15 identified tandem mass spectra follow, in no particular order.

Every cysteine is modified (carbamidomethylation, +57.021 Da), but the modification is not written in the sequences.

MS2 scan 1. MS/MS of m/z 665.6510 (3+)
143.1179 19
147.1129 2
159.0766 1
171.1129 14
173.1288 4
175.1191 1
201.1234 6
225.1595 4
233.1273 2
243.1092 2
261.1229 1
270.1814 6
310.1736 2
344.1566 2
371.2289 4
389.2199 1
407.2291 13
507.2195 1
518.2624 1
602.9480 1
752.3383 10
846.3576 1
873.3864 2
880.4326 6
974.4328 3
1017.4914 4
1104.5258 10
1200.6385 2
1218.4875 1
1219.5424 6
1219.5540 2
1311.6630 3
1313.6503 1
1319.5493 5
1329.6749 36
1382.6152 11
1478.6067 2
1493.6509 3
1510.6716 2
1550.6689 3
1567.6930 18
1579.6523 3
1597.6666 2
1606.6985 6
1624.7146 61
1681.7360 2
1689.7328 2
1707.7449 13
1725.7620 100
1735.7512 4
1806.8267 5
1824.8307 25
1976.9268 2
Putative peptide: GLVTGGQYDSHKGCQPYK
Estimated confidence: high
Fragment assignments: a2 = 143.1179, y1 = 147.1129, int(TG) = 159.0766, b2 = 171.1129, int(VT-CO) = 173.1288, int(VT) = 201.1234, int(PY-CO) = 233.1273, int(GGQ) = 243.1092, int(PY) = 261.1229, b3 = 270.1814, y2 = 310.1736, int(TGGQ) = 344.1566, b4 = 371.2289, y3-H2O = 389.2199, y3 = 407.2291, y4-NH3 = 518.2624, y6 = 752.3383, y7 = 880.4326, y8 = 1017.4914, y9 = 1104.5258, y10 = 1219.5540, y11 = 1382.6152, y12-NH3 = 1493.6509, y12 = 1510.6716, y13-NH3 = 1550.6689, y13 = 1567.6930, y14-H2O = 1606.6985, y14 = 1624.7146, y15-H2O = 1707.7449, y15 = 1725.7620, y16-H2O = 1806.8267, y16 = 1824.8307

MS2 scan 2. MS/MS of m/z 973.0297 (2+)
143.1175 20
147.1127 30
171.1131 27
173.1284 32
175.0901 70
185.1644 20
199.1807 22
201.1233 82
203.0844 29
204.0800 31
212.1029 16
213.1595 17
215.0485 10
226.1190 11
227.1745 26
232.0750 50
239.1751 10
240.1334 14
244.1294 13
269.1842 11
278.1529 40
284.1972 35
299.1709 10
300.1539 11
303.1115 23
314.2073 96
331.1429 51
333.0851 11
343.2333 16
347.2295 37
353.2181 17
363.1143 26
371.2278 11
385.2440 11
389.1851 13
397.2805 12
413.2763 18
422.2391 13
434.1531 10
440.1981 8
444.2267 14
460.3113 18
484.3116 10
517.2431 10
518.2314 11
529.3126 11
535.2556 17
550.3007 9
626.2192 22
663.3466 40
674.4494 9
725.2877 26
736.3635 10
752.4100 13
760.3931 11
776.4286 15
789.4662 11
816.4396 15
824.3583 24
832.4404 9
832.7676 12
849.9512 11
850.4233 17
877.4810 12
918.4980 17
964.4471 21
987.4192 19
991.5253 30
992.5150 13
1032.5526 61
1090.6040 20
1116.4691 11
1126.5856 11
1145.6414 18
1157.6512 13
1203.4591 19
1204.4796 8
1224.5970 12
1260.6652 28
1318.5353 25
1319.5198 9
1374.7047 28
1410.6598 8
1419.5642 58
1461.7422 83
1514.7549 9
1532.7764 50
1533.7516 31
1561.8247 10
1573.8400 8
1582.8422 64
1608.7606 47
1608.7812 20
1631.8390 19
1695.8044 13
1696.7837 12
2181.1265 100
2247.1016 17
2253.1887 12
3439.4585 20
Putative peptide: SLIVASNDINEDTLLSLK
Estimated confidence: high
Fragment assignments: y1 = 147.1127, a2 = 173.1284, b2 = 201.1233, int(IVA) = 284.1972, b3 = 314.2073, y3 = 347.2295, int(IVAS) = 371.2278, int(LIVA) = 397.2805, b4 = 413.2763, y4 = 460.3113, b5 = 484.3116, y6 = 674.4494, y7 = 789.4662, y9 = 1032.5526, y10 = 1145.6414, y11 = 1260.6652, y12 = 1374.7047, y13 = 1461.7422, y14-H2O = 1514.7549, y14 = 1532.7764, y15 = 1631.8390

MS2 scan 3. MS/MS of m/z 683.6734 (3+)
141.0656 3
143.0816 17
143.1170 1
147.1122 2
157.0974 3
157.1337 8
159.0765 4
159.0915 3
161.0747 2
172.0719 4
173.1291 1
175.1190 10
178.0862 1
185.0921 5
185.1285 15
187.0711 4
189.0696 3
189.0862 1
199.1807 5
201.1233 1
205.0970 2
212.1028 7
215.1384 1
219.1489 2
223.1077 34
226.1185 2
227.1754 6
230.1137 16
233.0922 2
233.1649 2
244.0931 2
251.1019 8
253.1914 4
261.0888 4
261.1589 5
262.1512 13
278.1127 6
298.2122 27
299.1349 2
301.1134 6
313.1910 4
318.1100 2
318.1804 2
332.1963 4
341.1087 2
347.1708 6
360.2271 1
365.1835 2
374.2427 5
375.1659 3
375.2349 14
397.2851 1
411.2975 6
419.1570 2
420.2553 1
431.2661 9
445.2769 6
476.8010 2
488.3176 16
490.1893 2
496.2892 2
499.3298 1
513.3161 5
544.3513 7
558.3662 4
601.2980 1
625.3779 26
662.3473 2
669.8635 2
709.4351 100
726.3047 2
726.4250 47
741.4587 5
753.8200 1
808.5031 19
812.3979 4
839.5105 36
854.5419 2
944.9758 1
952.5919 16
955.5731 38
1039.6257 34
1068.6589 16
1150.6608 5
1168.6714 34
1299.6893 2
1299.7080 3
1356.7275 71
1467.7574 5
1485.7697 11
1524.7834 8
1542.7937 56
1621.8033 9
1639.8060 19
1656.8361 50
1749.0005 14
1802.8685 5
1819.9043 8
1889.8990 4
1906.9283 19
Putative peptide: AASYNGEGMESLLTHLLSR
Estimated confidence: high
Fragment assignments: int(AS-H2O) = 141.0656, b2 = 143.0816, int(AS) = 159.0765, int(GM-CO) = 161.0747, int(NG) = 172.0719, int(SL-CO) = 173.1291, y1 = 175.1190, int(GE) = 187.0711, int(GM) = 189.0696, int(LL-CO) = 199.1807, int(SL) = 201.1233, b3-H2O = 212.1028, int(LT) = 215.1384, int(SY-CO) = 223.1077, int(LL) = 227.1754, b3 = 230.1137, int(SY-H2O) = 233.0922, int(GEG) = 244.0931, int(SY) = 251.1019, int(ME) = 261.0888, y2 = 262.1512, int(YN) = 278.1127, int(NGE) = 301.1134, y5 2+ = 313.1910, int(EGM) = 318.1100, b4-H2O = 375.1659, y3 = 375.2349, y7 2+ = 420.2553, y8 2+ = 476.8010, y4 = 488.3176, b5-NH3 = 490.1893, y5 = 625.3779, y12-H2O 2+ = 669.8635, y6 = 726.4250, y7 = 839.5105, y8 = 952.5919, y9 = 1039.6257, y10-H2O = 1150.6608, y10 = 1168.6714, y11 = 1299.7080, y12 = 1356.7275, y13-H2O = 1467.7574, y13 = 1485.7697, y14-H2O = 1524.7834, y14 = 1542.7937, y15-NH3 = 1639.8060, y15 = 1656.8361, y16-NH3 = 1802.8685, y16 = 1819.9043, y17-NH3 = 1889.8990, y17 = 1906.9283

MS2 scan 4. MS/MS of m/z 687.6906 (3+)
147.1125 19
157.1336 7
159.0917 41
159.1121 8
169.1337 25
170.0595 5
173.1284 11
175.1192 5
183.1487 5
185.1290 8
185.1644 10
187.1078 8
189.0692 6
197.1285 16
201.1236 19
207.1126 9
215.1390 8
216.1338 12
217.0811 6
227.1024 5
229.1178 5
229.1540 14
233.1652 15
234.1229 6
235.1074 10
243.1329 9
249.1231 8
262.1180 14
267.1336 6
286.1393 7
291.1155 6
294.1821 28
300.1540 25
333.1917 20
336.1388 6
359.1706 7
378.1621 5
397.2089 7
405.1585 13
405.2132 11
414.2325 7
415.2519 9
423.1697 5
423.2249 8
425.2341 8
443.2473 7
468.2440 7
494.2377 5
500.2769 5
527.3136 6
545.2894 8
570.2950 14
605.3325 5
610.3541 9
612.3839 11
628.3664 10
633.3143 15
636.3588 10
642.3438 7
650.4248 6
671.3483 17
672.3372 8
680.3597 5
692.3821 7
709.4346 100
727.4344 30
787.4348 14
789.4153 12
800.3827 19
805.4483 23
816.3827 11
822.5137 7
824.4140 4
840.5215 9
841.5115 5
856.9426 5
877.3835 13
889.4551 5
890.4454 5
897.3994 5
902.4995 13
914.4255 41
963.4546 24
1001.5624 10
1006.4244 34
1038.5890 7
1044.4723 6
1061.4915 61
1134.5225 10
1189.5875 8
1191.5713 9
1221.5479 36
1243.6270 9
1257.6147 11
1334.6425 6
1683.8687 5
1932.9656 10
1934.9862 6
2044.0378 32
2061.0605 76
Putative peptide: KGDILTVISKEEDNWWK
Estimated confidence: high
Fragment assignments: y1 = 147.1125, immonium W = 159.0917, int(GDI) = 286.1393, y2 = 333.1917, b4-NH3 = 397.2089, b4 = 414.2325, int(DILT) = 443.2473, b5 = 527.3136, b6-H2O = 610.3541, b6 = 628.3664, y4 = 633.3143, b7 = 727.4344, b8-H2O = 822.5137, y13 2+ = 824.4140, b8 = 840.5215, y6 = 877.3835, y7 = 1006.4244, y8 = 1134.5225, y9 = 1221.5479, y10 = 1334.6425, y16 = 1932.9656, parent = 2061.0605

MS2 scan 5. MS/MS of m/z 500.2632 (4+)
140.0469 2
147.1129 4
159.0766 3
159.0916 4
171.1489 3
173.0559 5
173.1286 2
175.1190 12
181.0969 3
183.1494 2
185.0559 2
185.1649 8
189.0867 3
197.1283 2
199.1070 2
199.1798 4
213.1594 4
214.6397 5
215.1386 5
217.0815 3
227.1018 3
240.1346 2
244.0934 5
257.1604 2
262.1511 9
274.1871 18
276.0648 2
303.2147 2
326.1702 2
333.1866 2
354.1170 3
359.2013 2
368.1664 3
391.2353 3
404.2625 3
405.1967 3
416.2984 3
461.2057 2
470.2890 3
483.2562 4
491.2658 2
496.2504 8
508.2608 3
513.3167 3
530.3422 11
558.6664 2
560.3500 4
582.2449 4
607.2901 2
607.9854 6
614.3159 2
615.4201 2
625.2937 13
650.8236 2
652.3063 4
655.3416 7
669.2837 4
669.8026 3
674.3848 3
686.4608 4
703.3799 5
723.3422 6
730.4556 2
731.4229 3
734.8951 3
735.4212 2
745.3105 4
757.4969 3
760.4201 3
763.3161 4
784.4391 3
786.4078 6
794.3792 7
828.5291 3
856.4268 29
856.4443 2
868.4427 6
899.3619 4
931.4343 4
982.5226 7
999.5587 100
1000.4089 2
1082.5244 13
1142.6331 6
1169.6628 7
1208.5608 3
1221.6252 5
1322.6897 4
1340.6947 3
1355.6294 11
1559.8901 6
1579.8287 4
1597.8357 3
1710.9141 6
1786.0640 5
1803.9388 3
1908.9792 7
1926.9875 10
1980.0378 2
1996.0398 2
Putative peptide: ASELEKELQQGHEKPFK
Estimated confidence: fairly high
Fragment assignments: y1 = 147.1129, b2 = 159.0766, y3 = 391.2353, y12 2+ = 734.8951, y11-H2O = 1322.6897, y11 = 1340.6947, y13-H2O = 1579.8287, y13 = 1597.8357, y14 = 1710.9141, y16-H2O = 1908.9792, y16 = 1926.9875

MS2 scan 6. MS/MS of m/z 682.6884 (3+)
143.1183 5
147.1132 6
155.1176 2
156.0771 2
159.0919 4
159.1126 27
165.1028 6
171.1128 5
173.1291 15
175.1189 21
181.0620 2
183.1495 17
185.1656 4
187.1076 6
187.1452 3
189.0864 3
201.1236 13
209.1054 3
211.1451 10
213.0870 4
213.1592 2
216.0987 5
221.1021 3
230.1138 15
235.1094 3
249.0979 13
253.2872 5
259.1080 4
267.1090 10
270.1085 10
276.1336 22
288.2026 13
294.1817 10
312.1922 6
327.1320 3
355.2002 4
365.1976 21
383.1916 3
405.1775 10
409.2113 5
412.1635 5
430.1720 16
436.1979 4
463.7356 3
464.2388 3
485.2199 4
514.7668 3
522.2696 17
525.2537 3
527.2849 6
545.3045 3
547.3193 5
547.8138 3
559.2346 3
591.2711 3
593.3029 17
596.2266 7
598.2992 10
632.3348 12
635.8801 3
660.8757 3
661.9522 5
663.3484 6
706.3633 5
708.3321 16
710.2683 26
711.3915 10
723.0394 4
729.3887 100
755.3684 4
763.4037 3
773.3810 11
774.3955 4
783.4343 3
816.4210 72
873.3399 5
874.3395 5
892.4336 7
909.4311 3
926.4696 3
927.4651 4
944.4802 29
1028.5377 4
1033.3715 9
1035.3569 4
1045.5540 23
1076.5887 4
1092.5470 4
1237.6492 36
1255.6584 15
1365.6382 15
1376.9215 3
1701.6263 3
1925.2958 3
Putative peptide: SVFQESLPLTQSPSQELR
Estimated confidence: high
Fragment assignments: a2 = 159.1126, int(SL-CO) = 173.1291, y1 = 175.1189, int(LP-CO) = 183.1495, b2 = 187.1076, int(SL) = 201.1236, int(LP) = 211.1451, int(QS) = 216.0987, int(TQ) = 230.1138, int(FQ) = 276.1336, y2 = 288.2026, int(PLT-H2O) = 294.1817, int(PLT) = 312.1922, y6 2+ = 365.1976, int(FQE) = 405.1775, y8-H2O 2+ = 463.7356, y8-H2O 2+ M+1 = 464.2388, int(PLTQS) = 527.2849, y4 = 545.3045, b5 = 591.2711, y5 = 632.3348, y6 = 729.3887, b7-H2O = 773.3810, y7 = 816.4210, y8-H2O = 926.4696, y8-H2O M+1 = 927.4651, y8 = 944.4802, y11-H2O = 1237.6492, y11 = 1255.6584

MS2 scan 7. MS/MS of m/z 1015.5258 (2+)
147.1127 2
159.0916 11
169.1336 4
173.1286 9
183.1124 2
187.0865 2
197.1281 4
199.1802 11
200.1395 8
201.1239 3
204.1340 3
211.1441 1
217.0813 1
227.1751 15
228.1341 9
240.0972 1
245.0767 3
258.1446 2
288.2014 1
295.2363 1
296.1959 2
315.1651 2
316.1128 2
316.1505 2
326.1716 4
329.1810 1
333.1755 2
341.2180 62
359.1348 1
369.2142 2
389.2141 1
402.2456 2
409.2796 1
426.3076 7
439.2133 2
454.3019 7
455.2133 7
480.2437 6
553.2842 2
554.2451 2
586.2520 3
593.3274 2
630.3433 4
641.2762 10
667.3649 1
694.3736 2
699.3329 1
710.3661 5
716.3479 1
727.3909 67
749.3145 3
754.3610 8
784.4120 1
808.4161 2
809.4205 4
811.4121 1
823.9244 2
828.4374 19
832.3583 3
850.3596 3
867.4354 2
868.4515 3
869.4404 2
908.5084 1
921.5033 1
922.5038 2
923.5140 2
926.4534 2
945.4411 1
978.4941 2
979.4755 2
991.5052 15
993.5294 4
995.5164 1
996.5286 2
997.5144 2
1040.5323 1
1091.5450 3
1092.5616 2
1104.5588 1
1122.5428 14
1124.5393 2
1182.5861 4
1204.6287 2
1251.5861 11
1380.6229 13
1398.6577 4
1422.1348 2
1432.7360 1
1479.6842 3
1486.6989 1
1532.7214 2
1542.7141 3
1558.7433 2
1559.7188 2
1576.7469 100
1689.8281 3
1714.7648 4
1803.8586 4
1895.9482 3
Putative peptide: IINLPVEEMYTPPMNIR
Estimated confidence: high
Fragment assignments: int(PV-CO) = 169.1336, int(PV) = 197.1281, a2 = 199.1802, int(IN-CO) = 200.1395, int(LP) = 211.1441, b2 = 227.1751, int(IN) = 228.1341, y2 = 288.2014, int(PVE) = 326.1716, b3 = 341.2180, y3 = 402.2456, a4 = 426.3076, b4 = 454.3019, int(PVEE) = 455.2133, int(PVEEM) = 586.2520, y5 = 630.3433, y6-NH3 = 710.3661, y6 = 727.3909, int(PVEEMY) = 749.3145, y7-NH3 = 811.4121, y7 = 828.4374, b8 = 908.5084, y8 = 991.5052, y9 = 1122.5428, y10 = 1251.5861, y11 = 1380.6229, y12 = 1479.6842, y13-H2O = 1558.7433, y13-NH3 = 1559.7188, y13 = 1576.7469, y14 = 1689.8281

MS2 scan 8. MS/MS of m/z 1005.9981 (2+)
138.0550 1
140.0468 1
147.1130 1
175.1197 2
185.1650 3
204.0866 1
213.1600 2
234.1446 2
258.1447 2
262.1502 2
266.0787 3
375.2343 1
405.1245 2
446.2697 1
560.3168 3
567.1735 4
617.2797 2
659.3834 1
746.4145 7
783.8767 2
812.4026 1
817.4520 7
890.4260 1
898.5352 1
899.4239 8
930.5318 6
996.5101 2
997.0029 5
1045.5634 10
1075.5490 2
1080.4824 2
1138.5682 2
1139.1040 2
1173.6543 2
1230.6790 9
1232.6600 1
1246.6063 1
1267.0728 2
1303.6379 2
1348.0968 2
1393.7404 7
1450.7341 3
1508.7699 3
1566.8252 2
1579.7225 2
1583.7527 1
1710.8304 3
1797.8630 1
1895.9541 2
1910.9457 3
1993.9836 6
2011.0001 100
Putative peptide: DRQYTVQALCAASDVVSK
Estimated confidence: fairly high
Fragment assignments: y1 = 147.1130, y2 = 234.1446, parent-H2O 2+ = 997.0029, b9 = 1075.5490, b14 = 1579.7225, y17 = 1895.9541, parent = 2011.0001

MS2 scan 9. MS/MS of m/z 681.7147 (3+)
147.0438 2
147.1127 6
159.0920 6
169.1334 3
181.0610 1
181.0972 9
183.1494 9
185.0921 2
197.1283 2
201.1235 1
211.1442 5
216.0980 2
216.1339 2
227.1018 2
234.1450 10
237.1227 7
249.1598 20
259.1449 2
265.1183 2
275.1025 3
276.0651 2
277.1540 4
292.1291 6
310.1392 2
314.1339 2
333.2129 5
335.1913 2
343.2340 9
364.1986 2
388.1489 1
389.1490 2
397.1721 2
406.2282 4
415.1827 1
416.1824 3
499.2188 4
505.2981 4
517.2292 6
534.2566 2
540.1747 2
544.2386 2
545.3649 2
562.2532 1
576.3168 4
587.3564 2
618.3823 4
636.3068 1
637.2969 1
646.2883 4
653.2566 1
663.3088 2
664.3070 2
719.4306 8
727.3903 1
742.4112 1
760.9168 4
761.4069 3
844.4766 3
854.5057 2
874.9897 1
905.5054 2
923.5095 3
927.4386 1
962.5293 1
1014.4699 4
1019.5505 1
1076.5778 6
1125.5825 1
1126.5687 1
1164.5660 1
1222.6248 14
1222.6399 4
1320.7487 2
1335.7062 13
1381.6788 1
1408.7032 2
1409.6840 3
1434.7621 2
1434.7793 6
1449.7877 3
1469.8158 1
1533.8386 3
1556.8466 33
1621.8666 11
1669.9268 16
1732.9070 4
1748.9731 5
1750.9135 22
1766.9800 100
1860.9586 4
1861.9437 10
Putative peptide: YLPLSCLRPVPSDIVVSK
Estimated confidence: high
Fragment assignments: y1 = 147.1127, int(PV-CO) = 169.1334, int(LP-CO) = 183.1494, int(PS) = 185.0921, int(PV) = 197.1283, int(LS) = 201.1235, int(LP) = 211.1442, y2-H2O = 216.1339, y2 = 234.1450, a2 = 249.1598, b2-H2O = 259.1449, b2 = 277.1540, y3 = 333.2129, y5 = 545.3649, int(PLSCLR) = 727.3903, y8 = 844.4766, y16-H2O 2+ = 874.9897, b16 2+ = 905.5054, y13 = 1469.8158, y14 = 1556.8466, y15 = 1669.9268, y16-H2O = 1748.9731, y16 = 1766.9800

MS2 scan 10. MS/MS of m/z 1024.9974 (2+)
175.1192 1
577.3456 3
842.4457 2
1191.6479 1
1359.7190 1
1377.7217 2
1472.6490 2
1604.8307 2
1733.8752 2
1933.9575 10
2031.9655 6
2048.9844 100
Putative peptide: DAEENLGETEIRDALFAR
Estimated confidence: fairly high
Fragment assignments: y1 = 175.1192, y5 = 577.3456, y10 = 1191.6479, y12 = 1377.7217, b13 = 1472.6490, y14 = 1604.8307, y15 = 1733.8752, y17 = 1933.9575, parent = 2048.9844

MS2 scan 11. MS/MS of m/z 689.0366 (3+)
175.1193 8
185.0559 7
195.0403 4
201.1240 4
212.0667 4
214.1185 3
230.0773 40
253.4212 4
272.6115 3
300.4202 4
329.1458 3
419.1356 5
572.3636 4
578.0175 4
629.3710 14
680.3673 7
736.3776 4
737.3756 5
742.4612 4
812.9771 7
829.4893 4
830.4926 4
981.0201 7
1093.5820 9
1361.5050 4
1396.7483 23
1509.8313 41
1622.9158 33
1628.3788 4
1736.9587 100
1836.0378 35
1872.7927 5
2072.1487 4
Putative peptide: DNVNLLFRPFLLWFDR
Estimated confidence: high
Fragment assignments: y1 = 175.1193, b2-H2O = 212.0667, int(NV) = 214.1185, b2 = 230.0773, b3 = 329.1458, y5 = 736.3776, y8 = 1093.5820, y10 = 1396.7483, y11 = 1509.8313, y12 = 1622.9158, y13 = 1736.9587, y14 = 1836.0378

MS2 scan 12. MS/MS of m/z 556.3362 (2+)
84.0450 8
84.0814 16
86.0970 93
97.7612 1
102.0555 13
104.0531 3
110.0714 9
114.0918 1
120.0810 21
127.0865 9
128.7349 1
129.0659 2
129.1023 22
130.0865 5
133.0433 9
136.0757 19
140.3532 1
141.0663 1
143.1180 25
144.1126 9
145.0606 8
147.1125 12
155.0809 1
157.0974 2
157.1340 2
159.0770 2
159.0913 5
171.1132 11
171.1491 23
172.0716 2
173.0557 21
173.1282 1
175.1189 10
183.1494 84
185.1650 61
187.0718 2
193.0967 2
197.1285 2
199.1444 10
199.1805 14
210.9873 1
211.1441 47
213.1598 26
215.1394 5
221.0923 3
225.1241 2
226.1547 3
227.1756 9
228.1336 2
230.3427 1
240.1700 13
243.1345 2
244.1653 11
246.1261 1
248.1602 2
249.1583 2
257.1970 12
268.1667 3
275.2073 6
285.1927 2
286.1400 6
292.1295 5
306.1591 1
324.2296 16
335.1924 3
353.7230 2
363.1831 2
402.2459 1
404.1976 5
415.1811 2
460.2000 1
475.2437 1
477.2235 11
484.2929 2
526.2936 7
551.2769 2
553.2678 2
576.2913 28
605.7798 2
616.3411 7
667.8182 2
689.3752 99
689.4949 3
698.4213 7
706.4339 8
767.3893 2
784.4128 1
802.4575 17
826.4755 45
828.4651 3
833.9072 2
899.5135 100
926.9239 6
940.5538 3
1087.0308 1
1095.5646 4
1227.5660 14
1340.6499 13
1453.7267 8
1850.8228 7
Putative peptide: LVPILVNGMR
Estimated confidence: high
Fragment assignments: immonium L/I = 86.0970, immonium M = 104.0531, y1 = 175.1189, a2 = 185.1650, b2 = 213.1598, y2 = 306.1591, int(PIL) = 324.2296, y3 = 363.1831, y4-NH3 = 460.2000, y4 = 477.2235, y5 = 576.2913, y6 = 689.3752, y7 = 802.4575, y8 = 899.5135

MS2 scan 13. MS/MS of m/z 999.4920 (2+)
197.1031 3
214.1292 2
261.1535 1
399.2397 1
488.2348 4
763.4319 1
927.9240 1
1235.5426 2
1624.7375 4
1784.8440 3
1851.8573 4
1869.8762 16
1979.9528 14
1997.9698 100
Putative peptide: GRPEEMTYRDFLELNK
Estimated confidence: fairly high
Fragment assignments: b2-NH3 = 197.1031, b2 = 214.1292, y2 = 261.1535, y6 = 763.4319, b10 = 1235.5426, b13 = 1624.7375, y14 = 1784.8440, b15 = 1851.8573, parent = 1997.9698

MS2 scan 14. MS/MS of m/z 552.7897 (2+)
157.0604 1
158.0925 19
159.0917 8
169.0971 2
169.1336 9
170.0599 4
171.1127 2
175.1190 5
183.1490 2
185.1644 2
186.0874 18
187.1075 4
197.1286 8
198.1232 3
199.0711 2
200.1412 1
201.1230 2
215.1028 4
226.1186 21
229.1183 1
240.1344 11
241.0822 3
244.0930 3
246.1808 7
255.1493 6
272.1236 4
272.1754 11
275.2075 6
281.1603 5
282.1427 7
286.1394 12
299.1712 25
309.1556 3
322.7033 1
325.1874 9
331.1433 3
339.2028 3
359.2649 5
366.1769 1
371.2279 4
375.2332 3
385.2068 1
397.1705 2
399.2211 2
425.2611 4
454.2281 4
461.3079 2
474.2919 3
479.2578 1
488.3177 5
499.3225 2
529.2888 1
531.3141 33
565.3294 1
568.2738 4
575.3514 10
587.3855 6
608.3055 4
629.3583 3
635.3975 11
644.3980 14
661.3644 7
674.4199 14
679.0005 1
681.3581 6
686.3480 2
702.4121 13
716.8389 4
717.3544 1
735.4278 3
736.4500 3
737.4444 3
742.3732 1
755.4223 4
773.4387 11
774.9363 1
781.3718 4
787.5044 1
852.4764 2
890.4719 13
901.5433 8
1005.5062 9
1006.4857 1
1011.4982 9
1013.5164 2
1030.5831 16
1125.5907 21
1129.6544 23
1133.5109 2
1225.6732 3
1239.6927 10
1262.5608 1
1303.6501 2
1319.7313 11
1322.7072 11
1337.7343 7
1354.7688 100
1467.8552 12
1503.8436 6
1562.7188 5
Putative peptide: VDGMDVLTVR
Estimated confidence: fairly high
Fragment assignments: y1-NH3 = 158.0925, y1 = 175.1190, a2 = 187.1075, b2 = 215.1028, b3 = 272.1236, y3 = 375.2332, y4 = 488.3177, y5 = 587.3855, y6 = 702.4121, y8 = 890.4719, y9 = 1005.5062

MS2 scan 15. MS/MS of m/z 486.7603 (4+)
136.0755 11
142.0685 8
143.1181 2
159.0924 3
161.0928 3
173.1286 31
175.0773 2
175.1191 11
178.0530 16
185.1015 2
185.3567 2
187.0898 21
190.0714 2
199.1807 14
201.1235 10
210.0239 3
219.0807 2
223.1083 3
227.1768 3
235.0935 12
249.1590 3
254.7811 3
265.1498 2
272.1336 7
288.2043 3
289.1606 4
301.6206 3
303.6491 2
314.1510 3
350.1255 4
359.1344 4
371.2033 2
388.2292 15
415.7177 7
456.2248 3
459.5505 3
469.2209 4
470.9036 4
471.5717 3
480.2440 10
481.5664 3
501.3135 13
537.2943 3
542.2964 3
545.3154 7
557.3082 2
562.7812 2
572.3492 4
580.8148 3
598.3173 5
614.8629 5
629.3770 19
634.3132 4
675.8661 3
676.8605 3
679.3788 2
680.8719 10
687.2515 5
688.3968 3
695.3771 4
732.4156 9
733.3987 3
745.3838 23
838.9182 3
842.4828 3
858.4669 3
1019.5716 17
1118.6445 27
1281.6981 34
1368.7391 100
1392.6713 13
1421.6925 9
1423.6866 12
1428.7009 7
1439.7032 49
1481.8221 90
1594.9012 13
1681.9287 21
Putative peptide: MMSLLSYVNREFGKLR
Estimated confidence: high
Fragment assignments: immonium Y = 136.0755, int(SL-CO) = 173.1286, y1 = 175.1191, int(LL-CO) = 199.1807, int(SL) = 201.1235, int(MS) = 219.0807, int(LL) = 227.1768, a2 = 235.0935, y2 = 288.2043, b3 = 350.1255, y11-H2O 2+ = 675.8661, y6-NH3 = 732.4156, y8 = 1019.5716, y9 = 1118.6445, y10 = 1281.6981, y11 = 1368.7391, y12 = 1481.8221, y13 = 1594.9012, y14 = 1681.9287

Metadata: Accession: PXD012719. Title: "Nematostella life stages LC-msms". Biological source: Nematostella vectensis. Proteins were proteolysed with trypsin. Spectra from Q Exactive. Where isotope peaks gave a fragment's charge, it was converted to its singly charged m/z.